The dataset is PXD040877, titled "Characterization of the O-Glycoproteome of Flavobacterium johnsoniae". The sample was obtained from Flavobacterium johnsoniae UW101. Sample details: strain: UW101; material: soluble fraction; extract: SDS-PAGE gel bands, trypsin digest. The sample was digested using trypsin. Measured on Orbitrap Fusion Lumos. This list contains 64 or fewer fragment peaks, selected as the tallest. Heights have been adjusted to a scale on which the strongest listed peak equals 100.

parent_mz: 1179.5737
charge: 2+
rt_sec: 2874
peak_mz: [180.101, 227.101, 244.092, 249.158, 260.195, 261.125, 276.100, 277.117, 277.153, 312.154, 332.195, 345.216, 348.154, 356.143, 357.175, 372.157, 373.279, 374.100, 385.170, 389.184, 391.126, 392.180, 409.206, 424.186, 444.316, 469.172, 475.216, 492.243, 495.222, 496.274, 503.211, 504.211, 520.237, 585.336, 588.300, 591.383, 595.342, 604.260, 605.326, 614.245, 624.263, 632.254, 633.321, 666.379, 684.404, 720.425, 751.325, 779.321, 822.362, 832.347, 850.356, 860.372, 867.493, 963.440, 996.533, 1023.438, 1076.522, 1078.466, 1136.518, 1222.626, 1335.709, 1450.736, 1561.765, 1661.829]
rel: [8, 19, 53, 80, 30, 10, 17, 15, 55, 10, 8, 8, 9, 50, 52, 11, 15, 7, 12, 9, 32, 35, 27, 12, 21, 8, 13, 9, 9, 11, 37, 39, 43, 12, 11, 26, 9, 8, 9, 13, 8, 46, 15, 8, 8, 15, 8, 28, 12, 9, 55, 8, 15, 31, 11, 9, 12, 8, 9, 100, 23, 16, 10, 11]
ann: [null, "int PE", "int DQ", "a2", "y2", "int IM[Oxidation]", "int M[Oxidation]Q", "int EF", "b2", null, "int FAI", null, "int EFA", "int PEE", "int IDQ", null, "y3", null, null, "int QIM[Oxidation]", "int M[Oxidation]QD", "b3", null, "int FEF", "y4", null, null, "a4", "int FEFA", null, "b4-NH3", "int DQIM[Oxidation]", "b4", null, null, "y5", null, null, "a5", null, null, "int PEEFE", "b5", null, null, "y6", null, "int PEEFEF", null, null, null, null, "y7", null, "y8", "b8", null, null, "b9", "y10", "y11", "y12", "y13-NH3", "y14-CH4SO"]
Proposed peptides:
* YIDQIM[Oxidation]QDLPEEFEFAILK (0.99)
Modified residues: oxidation on M6
Chemical formula: C109H164N22O34S
Backbone bonds with an ion: 14 of 18
Measured neutral mass: 2357.133 Da
Stretches of unproven order: Y1-I2, M6-Q7, P10-E11, L18-K19